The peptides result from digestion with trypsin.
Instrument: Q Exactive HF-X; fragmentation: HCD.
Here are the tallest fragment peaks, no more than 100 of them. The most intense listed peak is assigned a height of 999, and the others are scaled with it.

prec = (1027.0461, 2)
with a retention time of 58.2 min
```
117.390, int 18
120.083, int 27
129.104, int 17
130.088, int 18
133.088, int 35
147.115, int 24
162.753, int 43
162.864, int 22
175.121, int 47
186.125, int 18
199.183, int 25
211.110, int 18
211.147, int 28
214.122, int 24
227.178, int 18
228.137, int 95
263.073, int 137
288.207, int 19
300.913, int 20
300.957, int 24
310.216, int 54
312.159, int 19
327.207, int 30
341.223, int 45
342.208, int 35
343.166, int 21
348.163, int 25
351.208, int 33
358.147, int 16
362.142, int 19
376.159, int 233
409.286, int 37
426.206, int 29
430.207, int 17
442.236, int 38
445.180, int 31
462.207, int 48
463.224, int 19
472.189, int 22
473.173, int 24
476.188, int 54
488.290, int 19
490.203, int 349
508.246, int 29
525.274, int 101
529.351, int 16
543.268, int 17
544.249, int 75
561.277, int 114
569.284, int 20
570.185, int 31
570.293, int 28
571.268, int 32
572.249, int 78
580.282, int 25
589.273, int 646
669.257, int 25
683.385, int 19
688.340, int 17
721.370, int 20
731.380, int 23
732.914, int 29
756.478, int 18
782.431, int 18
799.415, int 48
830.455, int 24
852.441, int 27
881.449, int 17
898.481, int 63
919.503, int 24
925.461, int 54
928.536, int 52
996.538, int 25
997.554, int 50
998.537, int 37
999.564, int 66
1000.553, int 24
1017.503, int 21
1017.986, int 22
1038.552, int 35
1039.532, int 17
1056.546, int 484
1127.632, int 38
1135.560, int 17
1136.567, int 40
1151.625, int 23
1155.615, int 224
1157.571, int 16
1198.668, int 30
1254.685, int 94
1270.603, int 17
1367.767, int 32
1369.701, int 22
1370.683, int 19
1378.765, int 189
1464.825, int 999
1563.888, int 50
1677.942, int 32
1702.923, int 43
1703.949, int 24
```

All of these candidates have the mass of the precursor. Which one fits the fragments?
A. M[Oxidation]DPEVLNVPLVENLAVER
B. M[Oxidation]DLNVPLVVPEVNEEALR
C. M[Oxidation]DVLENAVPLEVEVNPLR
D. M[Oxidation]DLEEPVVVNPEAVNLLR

(B)

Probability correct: 0.99
Fragment annotation: {"y13": 1464.825, "b5": 589.273, "y9": 1056.546, "b4": 490.203, "b3": 376.159, "y10": 1155.615, "b2": 263.073, "a5": 561.277, "b5-CH4SO": 525.274, "internal-LN": 228.137, "y11": 1254.685, "b5-NH3": 572.249, "b8": 898.481, "internal-VPL": 310.216, "y14": 1563.888, "b9": 997.554, "b7": 799.415, "a4": 462.207, "y1": 175.121, "internal-DLNV": 442.236, "internal-VPLV": 409.286, "y15": 1677.942, "b5-H2O": 571.268, "y12": 1367.767, "internal-LNV": 327.207, "y13^2": 732.914, "b4-CH4SO": 426.206, "internal-PL": 211.147, "a3": 348.163, "y7": 830.455, "internal-NV": 214.122, "b4-NH3": 473.173, "y6": 731.380, "b4-H2O": 472.189, "internal-DLN": 343.166, "y2": 288.207, "b3-CH4SO": 312.159, "y4": 488.290, "internal-NV-CO": 186.125, "b8-NH3": 881.449, "b3-H2O": 358.147}